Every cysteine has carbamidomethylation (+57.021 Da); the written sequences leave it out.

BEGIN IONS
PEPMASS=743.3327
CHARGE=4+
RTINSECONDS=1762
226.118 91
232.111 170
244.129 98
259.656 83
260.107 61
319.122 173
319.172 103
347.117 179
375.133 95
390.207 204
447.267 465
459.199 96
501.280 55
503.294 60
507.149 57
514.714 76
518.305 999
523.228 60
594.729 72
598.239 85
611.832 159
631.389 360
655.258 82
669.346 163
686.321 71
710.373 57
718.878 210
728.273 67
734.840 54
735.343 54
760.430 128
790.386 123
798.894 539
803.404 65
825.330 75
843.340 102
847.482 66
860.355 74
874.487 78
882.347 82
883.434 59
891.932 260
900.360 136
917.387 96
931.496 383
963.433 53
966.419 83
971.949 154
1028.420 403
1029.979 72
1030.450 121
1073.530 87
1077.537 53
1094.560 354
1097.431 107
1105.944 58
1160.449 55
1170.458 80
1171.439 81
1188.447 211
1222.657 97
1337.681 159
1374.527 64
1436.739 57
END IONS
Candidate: ATQCHGSTGQCWCVDKYGNELAGSRK
Estimated probability: 99%
PTMs: only the fixed ones
Elemental formula: C121H188N40O42S3
Monoisotopic mass: 2969.2967 Da
Error: +1.7 ppm
Share of listed intensity explained: 80%
Source protein: Testican-1 (SPOCK1, Q08629)
Measured neutral mass: 2969.302 Da
Assigned peaks: int(CV-CO) = 232.111, int(DK) = 244.129, y(5)++ = 259.656, int(CV) = 260.107, int(CW-CO) = 319.122, int(CW) = 347.117, int(CVD) = 375.133, y(4)+ = 447.267, y(5)-NH3+ = 501.280, int(CWC) = 507.149, b(10)++ = 514.714, y(5)+ = 518.305, b(11)++ = 594.729, b(5)+ = 598.239, y(11)++ = 611.832, y(6)+ = 631.389, b(6)+ = 655.258, y(12)++ = 669.346, y(13)++ = 718.878, y(7)+ = 760.430, y(14)-NH3++ = 790.386, y(14)++ = 798.894, b(8)-H2O+ = 825.330, b(8)+ = 843.340, b(9)-H2O+ = 882.347, y(15)++ = 891.932, b(9)+ = 900.360, y(9)+ = 931.496, y(16)-NH3++ = 963.433, y(16)++ = 971.949, b(10)+ = 1028.420, y(10)-NH3+ = 1077.537, y(10)+ = 1094.560, b(19)-NH3++ = 1097.431, b(19)++ = 1105.944, a(11)+ = 1160.449, b(20)++ = 1170.458, b(11)+ = 1188.447, y(11)+ = 1222.657, y(12)+ = 1337.681, b(12)+ = 1374.527, y(13)+ = 1436.739

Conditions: Taxon: Homo sapiens. Conditions of this sample: strain: primary adipose-derived stem cells; medium: StemPro E8 serum- and albumin-free medium; time: 24 h preconditioning; method: nanoUPLC C18 reversed phase, Q Exactive Plus, positive mode, label-free. The proteins were cleaved with trypsin. These are HCD spectra.